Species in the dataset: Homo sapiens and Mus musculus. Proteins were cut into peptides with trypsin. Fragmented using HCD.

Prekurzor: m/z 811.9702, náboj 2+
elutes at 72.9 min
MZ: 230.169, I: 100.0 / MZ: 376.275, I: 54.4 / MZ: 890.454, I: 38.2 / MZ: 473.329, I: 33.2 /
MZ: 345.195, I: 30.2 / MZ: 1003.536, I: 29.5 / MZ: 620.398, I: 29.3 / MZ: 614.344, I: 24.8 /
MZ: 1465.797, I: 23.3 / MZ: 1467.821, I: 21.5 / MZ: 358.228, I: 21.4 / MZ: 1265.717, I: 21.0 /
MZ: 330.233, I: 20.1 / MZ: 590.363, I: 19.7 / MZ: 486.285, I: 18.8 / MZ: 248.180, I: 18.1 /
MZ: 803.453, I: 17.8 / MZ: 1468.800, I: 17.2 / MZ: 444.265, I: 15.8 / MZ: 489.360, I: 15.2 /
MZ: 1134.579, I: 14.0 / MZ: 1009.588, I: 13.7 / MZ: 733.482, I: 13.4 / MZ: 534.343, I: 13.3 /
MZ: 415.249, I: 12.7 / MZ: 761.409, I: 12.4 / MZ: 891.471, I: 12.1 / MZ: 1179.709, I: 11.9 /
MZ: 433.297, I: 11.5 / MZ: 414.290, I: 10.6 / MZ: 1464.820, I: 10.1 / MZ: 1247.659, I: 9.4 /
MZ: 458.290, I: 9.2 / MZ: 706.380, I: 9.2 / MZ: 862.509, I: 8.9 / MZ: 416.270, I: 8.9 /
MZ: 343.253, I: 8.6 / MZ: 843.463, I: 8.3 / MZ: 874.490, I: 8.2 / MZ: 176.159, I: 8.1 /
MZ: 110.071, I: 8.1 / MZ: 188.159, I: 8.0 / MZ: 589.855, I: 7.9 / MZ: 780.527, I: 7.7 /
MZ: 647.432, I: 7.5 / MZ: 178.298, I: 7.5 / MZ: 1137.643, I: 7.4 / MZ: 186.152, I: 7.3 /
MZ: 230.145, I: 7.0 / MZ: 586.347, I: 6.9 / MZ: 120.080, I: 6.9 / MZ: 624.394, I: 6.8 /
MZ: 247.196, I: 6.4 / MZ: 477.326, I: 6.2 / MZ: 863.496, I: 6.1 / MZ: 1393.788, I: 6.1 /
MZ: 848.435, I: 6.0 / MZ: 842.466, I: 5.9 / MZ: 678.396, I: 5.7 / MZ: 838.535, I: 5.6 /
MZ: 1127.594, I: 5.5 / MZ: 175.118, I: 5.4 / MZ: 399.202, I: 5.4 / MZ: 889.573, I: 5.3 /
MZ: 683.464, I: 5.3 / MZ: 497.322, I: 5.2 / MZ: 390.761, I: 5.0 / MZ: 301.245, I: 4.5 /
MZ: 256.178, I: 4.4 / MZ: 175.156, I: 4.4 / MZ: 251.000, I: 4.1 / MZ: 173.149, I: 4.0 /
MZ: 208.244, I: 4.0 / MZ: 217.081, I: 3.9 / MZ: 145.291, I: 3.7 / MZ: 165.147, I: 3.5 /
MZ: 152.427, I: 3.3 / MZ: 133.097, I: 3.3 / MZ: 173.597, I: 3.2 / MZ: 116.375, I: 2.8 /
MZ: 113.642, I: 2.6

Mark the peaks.
intact tag 230.169; y1 376.275; b6 890.454; b7 1003.536; y3 620.398; b4 614.344; b1 358.228; y9 1265.717; a1 330.233; b3 486.285; prec-NH3++ 803.453; y2 489.360; b8 1134.579; y6 1009.588; y4 733.482; b2 415.249; b5 761.409; b9 1247.659; a3 458.290; y7 1137.643; a4 586.347; immonium F 120.080

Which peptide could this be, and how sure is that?
[+229.1629]-QGAQFEIMLK[+229.1629]
Confidence: 0.99
Other contenders: nothing close

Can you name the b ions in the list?
b1, b2, b3, b4, b5, b6, b7, b8 and b9.

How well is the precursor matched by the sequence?
A theoretical m/z of 811.9706 puts the error at -0.6 ppm.

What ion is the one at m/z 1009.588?
m/z 1009.588 corresponds to y6, i.e. the last 6 residues (FEIMLK), charge 1+.

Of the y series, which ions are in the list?
y1, y2, y3, y4, y6, y7 and y9.